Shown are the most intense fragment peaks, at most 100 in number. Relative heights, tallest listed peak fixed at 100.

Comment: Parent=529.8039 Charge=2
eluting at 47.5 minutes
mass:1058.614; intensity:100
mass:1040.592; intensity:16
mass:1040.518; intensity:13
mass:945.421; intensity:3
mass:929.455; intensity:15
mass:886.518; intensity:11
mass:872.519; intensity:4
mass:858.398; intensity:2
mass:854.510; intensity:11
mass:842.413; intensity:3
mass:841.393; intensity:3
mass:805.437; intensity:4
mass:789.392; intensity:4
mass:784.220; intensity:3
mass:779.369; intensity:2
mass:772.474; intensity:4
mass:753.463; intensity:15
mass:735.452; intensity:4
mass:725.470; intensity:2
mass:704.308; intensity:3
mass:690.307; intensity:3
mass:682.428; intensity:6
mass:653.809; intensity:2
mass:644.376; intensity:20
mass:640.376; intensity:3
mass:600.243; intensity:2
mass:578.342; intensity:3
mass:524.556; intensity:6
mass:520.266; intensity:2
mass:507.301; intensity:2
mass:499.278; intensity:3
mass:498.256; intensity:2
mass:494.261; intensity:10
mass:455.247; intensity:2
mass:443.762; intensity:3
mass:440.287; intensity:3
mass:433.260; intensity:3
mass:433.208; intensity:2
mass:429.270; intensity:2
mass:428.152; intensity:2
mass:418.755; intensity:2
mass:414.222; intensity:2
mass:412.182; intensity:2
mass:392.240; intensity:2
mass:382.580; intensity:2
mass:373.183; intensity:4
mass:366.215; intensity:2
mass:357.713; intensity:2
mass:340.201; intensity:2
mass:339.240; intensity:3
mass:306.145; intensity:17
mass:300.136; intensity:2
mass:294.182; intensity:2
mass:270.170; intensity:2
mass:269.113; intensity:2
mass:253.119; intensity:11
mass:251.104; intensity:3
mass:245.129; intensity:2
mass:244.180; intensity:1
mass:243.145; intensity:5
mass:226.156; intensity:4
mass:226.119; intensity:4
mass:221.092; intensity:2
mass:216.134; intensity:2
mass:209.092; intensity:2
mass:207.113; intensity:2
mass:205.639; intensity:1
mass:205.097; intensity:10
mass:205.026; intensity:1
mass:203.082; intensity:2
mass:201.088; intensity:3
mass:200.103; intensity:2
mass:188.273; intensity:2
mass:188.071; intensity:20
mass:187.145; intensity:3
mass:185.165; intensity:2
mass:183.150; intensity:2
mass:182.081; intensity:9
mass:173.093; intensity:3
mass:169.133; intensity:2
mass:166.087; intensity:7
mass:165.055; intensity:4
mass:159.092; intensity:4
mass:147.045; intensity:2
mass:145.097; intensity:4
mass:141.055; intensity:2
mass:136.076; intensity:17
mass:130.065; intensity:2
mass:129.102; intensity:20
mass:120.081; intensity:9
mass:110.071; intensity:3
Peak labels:
205.097: y1 +W
306.145: y2 +T
644.376: y5 +PKI
772.474: y6 +K
886.518: y7 +N
443.762: y7²⁺
173.093: b2 +AT
640.376: b6
753.463: b7 +I
854.510: b8 +T
735.452: b7-H2O
418.755: b8-H2O²⁺
145.097: a2
725.470: a7
339.240: internal PKI
340.201: internal NKP
440.287: internal PKIT
159.092: W immonium
Sequence: ATNKPKITW (99%)
PTMs: none | Precursor mass error: +1.1 ppm | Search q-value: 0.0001 | Protein match: Trophinin (TRO, Q12816) | Protein's organism: Homo sapiens | Measured neutral mass: 1057.593 Da | Order not shown by the fragments: A1-T2, P5-K6

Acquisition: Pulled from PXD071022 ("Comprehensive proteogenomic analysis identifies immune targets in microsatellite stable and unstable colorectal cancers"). This one is from Homo sapiens. Conditions of this sample: material: primary tumor tissue (colon); clinical group: colorectal adenocarcinoma; extract: HLA class I peptides (W6/32 immunoprecipitation). Protease: none. Instrument for these spectra: Orbitrap Ascend.